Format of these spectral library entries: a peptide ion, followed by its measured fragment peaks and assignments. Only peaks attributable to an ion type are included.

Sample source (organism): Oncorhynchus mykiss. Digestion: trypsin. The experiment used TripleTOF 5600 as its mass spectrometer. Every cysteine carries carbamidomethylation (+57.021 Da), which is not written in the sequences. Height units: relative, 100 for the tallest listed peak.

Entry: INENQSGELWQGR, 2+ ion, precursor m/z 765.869
211.106 (I=13) "b2-NH3";
226.082 (I=20) "internal NE-H2O";
232.136 (I=40) "y2";
244.094 (I=13) "internal NE";
357.180 (I=24) "b3";
360.205 (I=40) "y3";
546.287 (I=53) "y4";
659.372 (I=38) "y5";
845.439 (I=47) "y7";
932.466 (I=100) "y8";
968.450 (I=13) "b9-NH3";
1060.509 (I=80) "y9";
1174.546 (I=40) "y10";
1286.559 (I=13) "y11-NH3";
1303.597 (I=13) "y11";
1356.599 (I=20) "b12";
1417.642 (I=7) "y12"
Match confidence: 99%